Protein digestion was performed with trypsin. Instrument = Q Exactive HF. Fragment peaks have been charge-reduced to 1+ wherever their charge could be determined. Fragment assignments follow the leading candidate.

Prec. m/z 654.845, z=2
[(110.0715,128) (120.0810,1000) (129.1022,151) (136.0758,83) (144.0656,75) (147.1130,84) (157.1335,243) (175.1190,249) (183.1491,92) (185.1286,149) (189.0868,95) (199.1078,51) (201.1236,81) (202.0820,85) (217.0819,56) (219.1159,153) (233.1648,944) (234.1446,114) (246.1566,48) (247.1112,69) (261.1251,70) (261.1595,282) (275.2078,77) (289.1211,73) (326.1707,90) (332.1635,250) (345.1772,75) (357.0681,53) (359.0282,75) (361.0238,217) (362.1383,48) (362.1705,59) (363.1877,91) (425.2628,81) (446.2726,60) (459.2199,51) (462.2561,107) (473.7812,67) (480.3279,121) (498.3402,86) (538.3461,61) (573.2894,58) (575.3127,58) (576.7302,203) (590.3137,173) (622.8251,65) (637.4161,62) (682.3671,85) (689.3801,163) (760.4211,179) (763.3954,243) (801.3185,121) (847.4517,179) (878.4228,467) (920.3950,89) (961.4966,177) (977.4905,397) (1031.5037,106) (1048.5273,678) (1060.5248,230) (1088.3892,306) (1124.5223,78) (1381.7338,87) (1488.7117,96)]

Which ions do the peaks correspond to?
147.11: y1+ | 234.14: y2+ | 363.19: y3+ | 462.26: y4+ | 590.31: y5+ | 689.38: y6+ | 760.42: y7+ | 847.45: y8+ | 961.50: y9+ | 1048.53: y10+ | 261.16: b2+ | 129.10: y1-H2O+ | 345.18: y3-H2O+ | 573.29: y5-NH3+ | 1031.50: y10-NH3+ | 233.16: a2+ | 189.09: int(ES-CO) | 201.12: int(LS) | 202.08: int(SN) | 217.08: int(ES) | 120.08: immonium F

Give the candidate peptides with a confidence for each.
FLSNSAVQVESK (prob. 99%)

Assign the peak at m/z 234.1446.
The identity of the m/z 234.1446 peak is y2+: the last 2 residues (SK), charge 1+.

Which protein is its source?
Zinc-ribbon domain-containing protein (NCAV_1500, A0A2K5ASN7), residues 130 to 141.

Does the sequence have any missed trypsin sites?
The peptide contains none.

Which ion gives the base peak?
Ion immonium F is the peak at m/z 120.0810: the immonium ion of phenylalanine.